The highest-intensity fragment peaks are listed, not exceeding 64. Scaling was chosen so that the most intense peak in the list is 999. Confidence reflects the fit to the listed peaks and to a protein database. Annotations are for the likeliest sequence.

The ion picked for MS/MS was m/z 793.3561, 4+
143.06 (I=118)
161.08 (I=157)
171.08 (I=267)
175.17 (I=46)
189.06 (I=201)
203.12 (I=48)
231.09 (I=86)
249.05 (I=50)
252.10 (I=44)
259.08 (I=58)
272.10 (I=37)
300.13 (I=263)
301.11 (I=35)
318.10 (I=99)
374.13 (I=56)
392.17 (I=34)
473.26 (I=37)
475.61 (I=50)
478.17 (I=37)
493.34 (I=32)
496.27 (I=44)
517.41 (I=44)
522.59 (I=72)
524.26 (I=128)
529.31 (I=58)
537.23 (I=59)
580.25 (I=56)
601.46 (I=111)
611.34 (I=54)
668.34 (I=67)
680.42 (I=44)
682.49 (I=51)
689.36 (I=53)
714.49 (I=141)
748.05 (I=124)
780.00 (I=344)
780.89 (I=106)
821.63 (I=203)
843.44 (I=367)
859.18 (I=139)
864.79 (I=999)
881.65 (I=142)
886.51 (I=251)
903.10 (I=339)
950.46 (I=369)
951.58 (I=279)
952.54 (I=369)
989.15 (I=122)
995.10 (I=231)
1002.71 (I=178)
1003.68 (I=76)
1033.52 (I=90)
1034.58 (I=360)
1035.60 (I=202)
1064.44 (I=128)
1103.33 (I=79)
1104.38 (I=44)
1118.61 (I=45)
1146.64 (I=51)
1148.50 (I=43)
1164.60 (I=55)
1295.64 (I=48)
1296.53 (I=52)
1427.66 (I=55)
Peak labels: 161.08 [a2], 171.08 [b2-H2O], 175.17 [y1], 189.06 [b2], 300.13 [b3-H2O], 318.10 [b3], 475.61 [y9^2+], 537.23 [y5], 580.25 [b5], 601.46 [y11^2+], 668.34 [y6], 714.49 [y13^2+], 780.00 [y14^2+], 864.79 [y24^3+], 903.10 [y25^3+], 950.46 [y9], 951.58 [y9 iso1], 995.10 [y27^3+], 1034.58 [y19^2+], 1064.44 [y10], 1146.64 [y21^2+], 1427.66 [y13]
Rank 1: STEFDPTTSHPVVVDMPEHNPGQMGGTM[Oxidation]R - 85% or STEFDPTTSHPVVVDMPEHNPGQM[Oxidation]GGTMR - 15%
The site of the modification is ambiguous.
Modifications: oxidation on M28
Monoisotopic mass: 3169.3903 Da
Error: +1.6 ppm
Bond coverage: 14 of 28
Species: Homo sapiens
Specificity: one end was not made by the enzyme

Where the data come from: The sample was prepared from Homo sapiens. Sample conditions: strain: HEK293T; material: cells; extract: GFP-Trap immunoprecipitate, on-bead tryptic digest. The protease here was trypsin. How were the spectra acquired? On Orbitrap Fusion, using HCD. The fragment scans are low resolution (about ±0.5 m/z).